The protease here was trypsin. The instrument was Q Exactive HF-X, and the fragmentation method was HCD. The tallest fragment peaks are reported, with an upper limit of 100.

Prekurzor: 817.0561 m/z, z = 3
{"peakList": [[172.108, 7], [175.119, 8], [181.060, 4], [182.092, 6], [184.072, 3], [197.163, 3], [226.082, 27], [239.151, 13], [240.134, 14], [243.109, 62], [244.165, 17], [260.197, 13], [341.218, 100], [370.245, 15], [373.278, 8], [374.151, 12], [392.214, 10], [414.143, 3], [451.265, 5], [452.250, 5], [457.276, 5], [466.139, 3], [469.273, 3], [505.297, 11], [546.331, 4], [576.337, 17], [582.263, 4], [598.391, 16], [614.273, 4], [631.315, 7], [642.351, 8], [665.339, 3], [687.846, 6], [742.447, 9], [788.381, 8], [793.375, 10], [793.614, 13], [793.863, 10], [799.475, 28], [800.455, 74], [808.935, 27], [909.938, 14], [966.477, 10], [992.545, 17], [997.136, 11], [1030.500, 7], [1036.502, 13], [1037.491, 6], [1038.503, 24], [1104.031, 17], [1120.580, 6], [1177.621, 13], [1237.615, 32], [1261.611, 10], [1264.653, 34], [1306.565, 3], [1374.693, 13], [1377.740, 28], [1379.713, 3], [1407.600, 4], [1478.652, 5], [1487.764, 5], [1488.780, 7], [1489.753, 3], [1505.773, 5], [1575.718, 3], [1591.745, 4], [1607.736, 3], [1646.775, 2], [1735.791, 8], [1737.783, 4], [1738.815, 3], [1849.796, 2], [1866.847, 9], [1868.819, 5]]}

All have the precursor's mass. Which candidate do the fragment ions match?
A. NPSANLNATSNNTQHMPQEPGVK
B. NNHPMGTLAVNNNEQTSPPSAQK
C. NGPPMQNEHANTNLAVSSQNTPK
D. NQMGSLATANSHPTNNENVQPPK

D

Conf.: 0.99
Fragment ions: 226.082 is b2-NH3, 243.109 is b2, 244.165 is y2, 341.218 is y3, 374.151 is b3, 414.143 is b4-NH3, 451.265 is y4-H2O, 452.250 is y4-NH3, 469.273 is y4, 614.273 is b6-NH3, 687.846 is y12(2+), 788.381 is y14(2+), 909.938 is y17(2+), 966.477 is y18(2+), 1038.503 is y20(2+), 1104.031 is y21(2+), 1237.615 is y11, 1374.693 is y12, 1646.775 is y15